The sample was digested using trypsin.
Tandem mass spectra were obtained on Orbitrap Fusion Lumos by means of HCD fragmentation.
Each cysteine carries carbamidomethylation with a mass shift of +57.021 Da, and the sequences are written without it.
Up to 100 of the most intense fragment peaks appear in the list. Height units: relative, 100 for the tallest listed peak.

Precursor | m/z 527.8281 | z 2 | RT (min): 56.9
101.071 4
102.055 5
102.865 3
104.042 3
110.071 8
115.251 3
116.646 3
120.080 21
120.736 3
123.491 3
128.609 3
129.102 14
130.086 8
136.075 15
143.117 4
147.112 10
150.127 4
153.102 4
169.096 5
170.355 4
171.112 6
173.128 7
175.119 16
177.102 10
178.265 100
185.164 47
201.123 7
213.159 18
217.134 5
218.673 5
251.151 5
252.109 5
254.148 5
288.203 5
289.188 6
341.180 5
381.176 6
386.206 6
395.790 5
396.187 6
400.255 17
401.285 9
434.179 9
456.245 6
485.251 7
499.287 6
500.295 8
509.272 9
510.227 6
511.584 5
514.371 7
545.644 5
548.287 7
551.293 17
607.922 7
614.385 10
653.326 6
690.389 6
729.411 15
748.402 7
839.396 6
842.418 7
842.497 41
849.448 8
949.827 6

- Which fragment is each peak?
  147.112 (y1 +K); 400.255 (y4 +PGV); 614.385 (y6 +TL); 729.411 (y7 +D); 842.497 (y8 +L); 213.159 (b2 +LV); 129.102 (y1-H2O); 130.086 (y1-NH3); 185.164 (a2); 254.148 (int PGV)

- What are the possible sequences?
  LVLDTLPGVK (prob. 99%)